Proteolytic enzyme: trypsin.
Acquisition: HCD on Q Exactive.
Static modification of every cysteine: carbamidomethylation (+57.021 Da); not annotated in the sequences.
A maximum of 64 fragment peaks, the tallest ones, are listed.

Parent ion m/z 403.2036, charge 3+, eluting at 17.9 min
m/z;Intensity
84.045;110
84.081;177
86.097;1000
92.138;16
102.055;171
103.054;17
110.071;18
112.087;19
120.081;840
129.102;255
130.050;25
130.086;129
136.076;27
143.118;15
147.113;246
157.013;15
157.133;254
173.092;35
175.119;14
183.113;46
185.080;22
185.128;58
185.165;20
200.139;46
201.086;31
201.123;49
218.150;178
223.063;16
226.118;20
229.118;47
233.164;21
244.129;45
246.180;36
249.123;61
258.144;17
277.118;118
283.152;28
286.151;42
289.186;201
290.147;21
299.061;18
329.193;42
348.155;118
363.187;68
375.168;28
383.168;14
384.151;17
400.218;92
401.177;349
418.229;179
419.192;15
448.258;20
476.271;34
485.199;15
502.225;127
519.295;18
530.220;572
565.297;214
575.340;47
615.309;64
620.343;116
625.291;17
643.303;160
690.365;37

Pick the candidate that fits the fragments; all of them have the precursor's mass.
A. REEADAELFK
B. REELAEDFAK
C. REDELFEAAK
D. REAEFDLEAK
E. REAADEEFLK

The peptide is REDELFEAAK (C). A count of matched b and y ions gives 3 for A, 4 for B, 10 for C, 3 for D and 3 for E.

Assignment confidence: firm
Ion assignments:
86.097: immonium L/I
120.081: immonium F
530.220: b4+
401.177: b3+
129.102: y1-H2O+
147.113: y1+
565.297: y5+
289.186: y3+
418.229: y4+
218.150: y2+
84.081: immonium K-NH3
102.055: immonium E
643.303: b5+
130.086: y1-NH3+
502.225: a4+
348.155: internal-FEA
277.118: internal-FE
84.045: immonium E-H2O
400.218: y4-H2O+
615.309: a5+
249.123: internal-FE-CO
201.123: y2-NH3+
200.139: y2-H2O+
286.151: b2+
173.092: internal-EA-CO
201.086: internal-EA
283.152: y5++
112.087: immonium R-NH3
625.291: b5-H2O+
384.151: b3-NH3+
419.192: internal-FEAA
383.168: b3-H2O+